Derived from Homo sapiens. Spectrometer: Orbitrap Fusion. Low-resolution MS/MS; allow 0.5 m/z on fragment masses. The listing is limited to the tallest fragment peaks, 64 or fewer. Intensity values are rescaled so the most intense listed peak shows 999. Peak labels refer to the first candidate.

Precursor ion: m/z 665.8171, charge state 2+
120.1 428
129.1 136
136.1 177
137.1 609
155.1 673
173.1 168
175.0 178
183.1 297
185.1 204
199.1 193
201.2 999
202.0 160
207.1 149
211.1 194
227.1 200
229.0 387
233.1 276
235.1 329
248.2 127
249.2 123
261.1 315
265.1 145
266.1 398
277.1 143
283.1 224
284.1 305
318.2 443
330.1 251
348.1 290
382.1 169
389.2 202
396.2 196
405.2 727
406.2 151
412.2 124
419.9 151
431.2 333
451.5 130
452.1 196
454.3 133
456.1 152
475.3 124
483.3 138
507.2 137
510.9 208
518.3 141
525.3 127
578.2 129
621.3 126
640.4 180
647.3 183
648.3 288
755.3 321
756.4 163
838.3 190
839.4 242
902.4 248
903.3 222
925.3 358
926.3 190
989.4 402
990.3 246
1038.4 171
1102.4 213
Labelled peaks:
y1 +K(+8.01) 155.1
y2 +Q 283.1
y3 +I 396.2
y4 +E 525.3
y5 +D 640.4
y6 +D 755.3
y7 +M(+15.99) 902.4
y8 +S 989.4
y9 +L 1102.4
b2 +EV 229.0
y1-H2O 137.1
y2-H2O 265.1
y2-NH3 266.1
b2-H2O 211.1
a2 201.2
y6 13C 756.4
y8 13C 990.3
Match: EVLSM(+15.99)DDEIQK(+8.01)
Match confidence: 99%
Next best: none found
Mods: oxidation on M5 and a heavy SILAC label on K11
Formula: C48[13C]6H91N11[15N]2O23S
Theoretical neutral mass: 1329.6213 Da
Precursor error: -1.3 ppm
Backbone bonds with an ion: 9 of 10
Protein match: Glutamine--fructose-6-phosphate aminotransferase [isomerizing] 1 (GFPT1, Q06210)
Position in protein: 537-547
Order not shown by the fragments: E1-V2